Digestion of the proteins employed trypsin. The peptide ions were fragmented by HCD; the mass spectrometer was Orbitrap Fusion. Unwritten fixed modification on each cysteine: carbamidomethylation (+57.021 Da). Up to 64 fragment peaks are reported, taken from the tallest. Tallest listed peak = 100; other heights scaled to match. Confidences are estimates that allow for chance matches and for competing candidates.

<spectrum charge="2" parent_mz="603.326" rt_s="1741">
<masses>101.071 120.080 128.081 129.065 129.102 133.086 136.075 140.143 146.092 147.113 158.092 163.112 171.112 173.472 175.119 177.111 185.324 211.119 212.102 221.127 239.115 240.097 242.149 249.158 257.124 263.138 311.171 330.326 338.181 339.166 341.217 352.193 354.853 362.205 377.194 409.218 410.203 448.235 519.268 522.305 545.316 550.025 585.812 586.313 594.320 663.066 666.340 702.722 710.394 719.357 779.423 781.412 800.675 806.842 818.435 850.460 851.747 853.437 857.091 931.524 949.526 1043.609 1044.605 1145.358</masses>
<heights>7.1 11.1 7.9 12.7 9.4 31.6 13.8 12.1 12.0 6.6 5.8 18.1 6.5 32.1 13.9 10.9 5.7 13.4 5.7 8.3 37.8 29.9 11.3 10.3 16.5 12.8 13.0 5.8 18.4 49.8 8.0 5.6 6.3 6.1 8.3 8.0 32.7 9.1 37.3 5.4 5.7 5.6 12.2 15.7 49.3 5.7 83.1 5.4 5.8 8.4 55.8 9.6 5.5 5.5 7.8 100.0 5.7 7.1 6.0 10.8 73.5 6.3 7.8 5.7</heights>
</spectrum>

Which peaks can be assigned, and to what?
y1 175.119
y3 377.194
y4 448.235
y5 519.268
y6 666.340
y7 779.423
y8 850.460
y9 949.526
b2 257.124
y1-NH3 158.092
b2-H2O 239.115
b2-NH3 240.097
b3-H2O 338.181
b3-NH3 339.166
b4-H2O 409.218
b4-NH3 410.203
b5-H2O 522.305
a1 101.071
prec-H2O++ 594.320
int VA 171.112
imm(F) 120.080

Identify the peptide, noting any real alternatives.
QQVALFAAAMR (confidence 99%)